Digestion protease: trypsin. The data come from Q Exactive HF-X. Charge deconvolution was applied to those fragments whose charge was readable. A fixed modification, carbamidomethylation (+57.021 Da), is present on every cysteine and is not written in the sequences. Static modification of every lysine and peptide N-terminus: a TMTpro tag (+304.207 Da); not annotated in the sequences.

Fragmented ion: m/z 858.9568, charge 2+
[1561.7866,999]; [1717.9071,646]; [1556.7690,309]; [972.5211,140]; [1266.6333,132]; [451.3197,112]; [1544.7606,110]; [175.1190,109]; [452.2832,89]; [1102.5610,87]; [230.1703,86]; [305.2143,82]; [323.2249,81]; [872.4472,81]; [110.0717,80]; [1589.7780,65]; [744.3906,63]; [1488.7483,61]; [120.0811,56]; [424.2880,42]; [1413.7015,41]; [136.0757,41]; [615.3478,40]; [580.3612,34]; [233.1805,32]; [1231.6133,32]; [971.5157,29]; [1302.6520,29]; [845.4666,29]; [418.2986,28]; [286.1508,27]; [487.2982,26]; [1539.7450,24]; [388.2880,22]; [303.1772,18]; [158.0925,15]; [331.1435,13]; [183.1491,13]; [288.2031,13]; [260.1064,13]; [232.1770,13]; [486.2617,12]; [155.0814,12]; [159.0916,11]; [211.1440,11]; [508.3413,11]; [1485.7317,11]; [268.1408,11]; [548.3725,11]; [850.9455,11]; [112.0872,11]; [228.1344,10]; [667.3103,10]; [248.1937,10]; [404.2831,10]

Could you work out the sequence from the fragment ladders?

In neutral form, the 2+ precursor at m/z 858.9568 has a mass of 1715.899 Da.

y series, read from the C-terminus, beginning at water plus a proton (19.018):
y1 175.1190: +156.1012 = R
y2 303.1772: +128.0582 = Q
y4 487.2982: +184.1210 = possibly A + L/I (order not shown)
y? 845.4666: +358.1684 = an open gap
Last y ion to MH+: 871.44 = an open gap

Reading the b ions from the N-terminus, with a proton (1.007) as the start:
b1 452.2832: +451.2759 = F with the terminal +304.21
b2 615.3478: +163.0646 = Y
b3 744.3906: +129.0428 = E
b4 872.4472: +128.0566 = Q
b5 971.5157: +99.0685 = V
b6 1102.5610: +131.0453 = M

Between the cleavages of b 1102.5610 and y 487.2982, by the precursor mass: 128.05 = Q

These steps get as far as FYEQVMQ(184.1210 Da)QR, leaving the gaps open.

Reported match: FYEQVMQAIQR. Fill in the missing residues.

- AI: calculated 184.121, observed 184.1210
The whole peptide comes to 1715.899 Da, against 1715.899 measured.

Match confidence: 99%
Annotated peaks:
ion	m/z
y1	175.12
b1	452.28
b6	1102.56
cleaved tag	305.21
b4	872.45
b3	744.39
immonium F	120.08
a1	424.29
immonium Y	136.08
b2	615.35
b5	971.52
y7	845.47
y2-NH3	286.15
y4	487.30
y2	303.18
y1-NH3	158.09
immonium R-NH3	112.09